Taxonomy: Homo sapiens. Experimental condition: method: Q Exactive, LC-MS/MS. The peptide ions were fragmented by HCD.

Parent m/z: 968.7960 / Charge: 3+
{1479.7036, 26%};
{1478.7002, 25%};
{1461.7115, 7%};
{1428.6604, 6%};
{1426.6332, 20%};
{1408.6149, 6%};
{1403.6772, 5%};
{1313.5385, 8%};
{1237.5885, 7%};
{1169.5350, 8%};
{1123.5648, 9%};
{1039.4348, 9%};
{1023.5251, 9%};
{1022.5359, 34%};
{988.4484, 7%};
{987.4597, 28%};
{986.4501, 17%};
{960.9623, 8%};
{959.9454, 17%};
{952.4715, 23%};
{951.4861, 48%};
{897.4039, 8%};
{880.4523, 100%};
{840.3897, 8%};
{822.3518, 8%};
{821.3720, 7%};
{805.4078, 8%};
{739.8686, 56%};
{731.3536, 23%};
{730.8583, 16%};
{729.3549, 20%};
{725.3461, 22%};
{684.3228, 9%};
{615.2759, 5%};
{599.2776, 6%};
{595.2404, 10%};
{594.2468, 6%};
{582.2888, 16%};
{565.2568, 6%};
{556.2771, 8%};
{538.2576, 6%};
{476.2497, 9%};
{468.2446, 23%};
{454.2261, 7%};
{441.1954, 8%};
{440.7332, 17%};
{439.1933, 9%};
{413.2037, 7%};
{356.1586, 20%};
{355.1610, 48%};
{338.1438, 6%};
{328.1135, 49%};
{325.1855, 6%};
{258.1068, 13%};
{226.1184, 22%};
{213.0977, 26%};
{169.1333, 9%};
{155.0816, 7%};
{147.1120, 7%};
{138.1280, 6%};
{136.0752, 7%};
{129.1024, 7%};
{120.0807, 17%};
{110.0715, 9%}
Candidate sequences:
  QEPQEINFPDDLPGSNTAAPVQETLHG (0.99)
Formula: C125H190N34O46
Backbone bonds with an ion: 13 of 26
Protein: Tumor necrosis factor receptor superfamily member 5 (CD40, P25942)
Position in protein: 231-257
Protein's organism: Homo sapiens
Neutral mass: 2903.366 Da
Residues whose order the peaks leave open: Q1-E2, Q4-I6, N7-F8, P9-D11, P13-N16, P20-V21, E23-L25, H26-G27
What each peak is: 110.0715 = immonium H; 120.0807 = immonium F; 155.0816 = PG internal; 213.0977 = y2; 226.1184 = PQ internal; 258.1068 = b2; 325.1855 = PVQ internal; 328.1135 = PDD internal; 355.1610 = b3; 440.7332 = y8^2; 441.1954 = PDDL internal; 454.2261 = PVQE internal; 468.2446 = PQEI internal; 476.2497 = y9^2; 538.2576 = y5-H2O; 556.2771 = y5; 582.2888 = PQEIN internal; 594.2468 = b5-H2O; 595.2404 = b5-NH3; 684.3228 = y6; 725.3461 = b6; 729.3549 = PQEINF internal; 730.8583 = y15-H2O^2; 731.3536 = y15-NH3^2; 739.8686 = y15^2; 821.3720 = b7-H2O; 822.3518 = b7-NH3; 880.4523 = y8; 951.4861 = y9; 959.9454 = y19^2; 986.4501 = b8; 1022.5359 = y10; 1123.5648 = y11; 1313.5385 = b11; 1408.6149 = b12-H2O; 1426.6332 = b12; 1461.7115 = y15-NH3; 1478.7002 = y15; 1479.7036 = y15 13C